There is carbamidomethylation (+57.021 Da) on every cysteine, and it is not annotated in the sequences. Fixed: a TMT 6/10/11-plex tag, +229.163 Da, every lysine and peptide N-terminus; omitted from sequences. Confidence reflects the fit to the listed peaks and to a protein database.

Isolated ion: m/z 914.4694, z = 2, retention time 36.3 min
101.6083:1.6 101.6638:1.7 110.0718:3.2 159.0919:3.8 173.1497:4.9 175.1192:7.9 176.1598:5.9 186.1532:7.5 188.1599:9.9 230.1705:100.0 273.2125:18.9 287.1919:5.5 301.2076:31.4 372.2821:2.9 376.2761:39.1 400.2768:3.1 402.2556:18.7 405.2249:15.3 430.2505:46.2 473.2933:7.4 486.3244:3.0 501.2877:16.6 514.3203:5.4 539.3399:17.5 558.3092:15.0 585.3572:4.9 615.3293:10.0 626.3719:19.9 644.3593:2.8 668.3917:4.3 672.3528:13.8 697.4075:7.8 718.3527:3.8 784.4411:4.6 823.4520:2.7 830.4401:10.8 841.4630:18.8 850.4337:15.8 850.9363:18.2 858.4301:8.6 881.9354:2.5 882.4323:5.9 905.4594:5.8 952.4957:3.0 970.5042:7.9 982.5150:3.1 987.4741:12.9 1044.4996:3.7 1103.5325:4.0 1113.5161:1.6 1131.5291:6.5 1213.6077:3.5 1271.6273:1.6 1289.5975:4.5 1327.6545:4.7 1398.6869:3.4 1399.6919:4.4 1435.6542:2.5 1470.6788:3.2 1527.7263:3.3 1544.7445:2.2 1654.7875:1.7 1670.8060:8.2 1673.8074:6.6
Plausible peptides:
* AEAGGGWEGSASYK | 99%
PTMs: only the fixed ones
Elemental formula: C75[13C]8H124N18[15N]2O26
Mass error: +2.1 ppm
Intensity explained: 75%
Cleavages seen: 13 of 13
Neutral mass: 1826.924 Da
Residues the ladder does not order: none
Peaks accounted for: [(376.2761, "y1"), (539.3399, "y2"), (626.3719, "y3"), (697.4075, "y4"), (784.4411, "y5"), (841.4630, "y6"), (970.5042, "y7"), (1213.6077, "y9"), (1327.6545, "y11"), (1398.6869, "y12"), (1527.7263, "y13"), (301.2076, "b1"), (430.2505, "b2"), (501.2877, "b3"), (558.3092, "b4"), (615.3293, "b5"), (672.3528, "b6"), (858.4301, "b7"), (987.4741, "b8"), (1044.4996, "b9"), (1131.5291, "b10"), (1289.5975, "b12"), (823.4520, "y6-H2O"), (952.4957, "y7-H2O"), (1113.5161, "b10-H2O"), (273.2125, "a1"), (402.2556, "a2"), (473.2933, "a3"), (644.3593, "a6"), (830.4401, "a7"), (1103.5325, "a10"), (905.4594, "prec-H2O^2+"), (159.0919, "imm(W)"), (230.1705, "intact tag"), (1399.6919, "y12 13C")]

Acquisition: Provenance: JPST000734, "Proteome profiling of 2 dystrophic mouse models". Sample: Mus musculus. Conditions of this sample: strain: C57BL/6 background; material: tibialis anterior muscle; health: mixed: healthy and Duchenne muscular dystrophy models; time: 16 weeks of age; multiplexed genotypes: wild type, mdx, mdx52 (3 mice each); fraction: IEF fraction 48. The proteins had been digested by trypsin. Instrument: Q Exactive, HCD.